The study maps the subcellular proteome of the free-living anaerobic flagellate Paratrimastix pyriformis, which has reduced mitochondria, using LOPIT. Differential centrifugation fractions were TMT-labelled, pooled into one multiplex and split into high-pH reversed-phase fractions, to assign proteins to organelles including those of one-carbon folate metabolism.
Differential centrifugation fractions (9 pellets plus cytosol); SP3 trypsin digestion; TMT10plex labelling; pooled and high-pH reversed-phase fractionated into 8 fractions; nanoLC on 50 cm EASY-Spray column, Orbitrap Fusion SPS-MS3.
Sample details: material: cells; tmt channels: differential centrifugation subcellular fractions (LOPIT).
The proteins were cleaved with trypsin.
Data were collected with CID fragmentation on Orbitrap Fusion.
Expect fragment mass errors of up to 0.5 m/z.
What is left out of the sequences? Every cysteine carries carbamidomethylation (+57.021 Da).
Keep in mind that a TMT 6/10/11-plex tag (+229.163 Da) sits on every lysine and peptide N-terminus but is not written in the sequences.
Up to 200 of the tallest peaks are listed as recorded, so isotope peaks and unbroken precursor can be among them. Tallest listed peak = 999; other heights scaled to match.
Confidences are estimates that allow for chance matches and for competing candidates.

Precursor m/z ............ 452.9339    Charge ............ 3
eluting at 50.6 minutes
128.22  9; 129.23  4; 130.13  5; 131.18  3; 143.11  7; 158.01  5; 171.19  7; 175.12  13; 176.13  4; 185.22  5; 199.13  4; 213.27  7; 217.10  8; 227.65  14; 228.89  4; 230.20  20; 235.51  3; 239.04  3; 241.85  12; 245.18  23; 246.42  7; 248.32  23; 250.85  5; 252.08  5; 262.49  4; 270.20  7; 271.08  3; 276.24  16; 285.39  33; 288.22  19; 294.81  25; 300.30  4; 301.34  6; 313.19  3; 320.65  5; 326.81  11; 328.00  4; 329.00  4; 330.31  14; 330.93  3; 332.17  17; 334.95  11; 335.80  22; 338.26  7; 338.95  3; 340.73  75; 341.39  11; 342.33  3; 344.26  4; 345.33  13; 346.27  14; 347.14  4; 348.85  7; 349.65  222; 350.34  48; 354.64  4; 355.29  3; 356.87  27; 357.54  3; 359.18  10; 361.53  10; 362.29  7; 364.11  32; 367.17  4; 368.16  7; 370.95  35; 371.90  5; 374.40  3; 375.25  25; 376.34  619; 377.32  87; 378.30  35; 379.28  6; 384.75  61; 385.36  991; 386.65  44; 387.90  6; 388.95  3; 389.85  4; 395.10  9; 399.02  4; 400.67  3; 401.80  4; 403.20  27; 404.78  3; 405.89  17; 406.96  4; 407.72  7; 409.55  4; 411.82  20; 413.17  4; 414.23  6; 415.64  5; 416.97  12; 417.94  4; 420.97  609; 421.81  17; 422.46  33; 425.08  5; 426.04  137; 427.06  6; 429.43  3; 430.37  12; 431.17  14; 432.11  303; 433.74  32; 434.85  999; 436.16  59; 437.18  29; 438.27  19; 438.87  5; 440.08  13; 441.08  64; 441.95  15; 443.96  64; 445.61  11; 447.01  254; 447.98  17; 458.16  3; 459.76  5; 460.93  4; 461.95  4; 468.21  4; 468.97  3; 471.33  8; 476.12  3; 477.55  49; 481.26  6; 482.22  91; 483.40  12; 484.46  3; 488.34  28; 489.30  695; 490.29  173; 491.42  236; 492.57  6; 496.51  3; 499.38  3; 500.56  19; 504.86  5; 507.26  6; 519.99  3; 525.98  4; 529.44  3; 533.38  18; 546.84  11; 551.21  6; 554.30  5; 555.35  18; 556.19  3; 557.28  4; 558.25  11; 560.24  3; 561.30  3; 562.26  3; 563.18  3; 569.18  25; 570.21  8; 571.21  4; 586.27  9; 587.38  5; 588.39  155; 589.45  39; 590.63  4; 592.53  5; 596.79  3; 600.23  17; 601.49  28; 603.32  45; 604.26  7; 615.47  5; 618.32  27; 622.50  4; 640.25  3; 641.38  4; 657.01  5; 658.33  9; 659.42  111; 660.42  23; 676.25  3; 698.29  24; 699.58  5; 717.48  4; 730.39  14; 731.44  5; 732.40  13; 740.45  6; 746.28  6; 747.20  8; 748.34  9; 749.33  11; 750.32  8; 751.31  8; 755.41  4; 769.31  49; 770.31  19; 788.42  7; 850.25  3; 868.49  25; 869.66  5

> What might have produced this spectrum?
1) DHSEAVLK: very strong, 99%

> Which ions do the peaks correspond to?
245.18 [y2(2+)]; 294.81 [y3(2+)]; 349.65 [b4(2+)]; 376.34 [y1 or b5-18(2+)]; 385.36 [b5(2+)]; 426.04 [b6-18(2+) or b6-17(2+)]; 434.85 [b6(2+)]; 447.01 [p-18(3+)]; 482.22 [b2]; 483.40 [b2+i]; 489.30 [y2]; 490.29 [y2+i]; 491.42 [b7(2+)]; 569.18 [b3]; 570.21 [b3+i]; 588.39 [y3]; 589.45 [y3+i]; 659.42 [y4]; 660.42 [y4+i]; 698.29 [b4]; 769.31 [b5]; 770.31 [b5+i]; 868.49 [b6]; 869.66 [b6+i]

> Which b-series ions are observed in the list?
b2, b3, b4, b5, b6 and b7.

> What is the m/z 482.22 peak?
The ion at m/z 482.22 is b2, corresponding to the first 2 residues (DH), charge 1+.

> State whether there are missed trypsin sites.
None were missed.

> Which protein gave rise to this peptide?
Uncharacterized protein (PAPYR_4507, A0ABQ8UJR9), residues 169 to 176.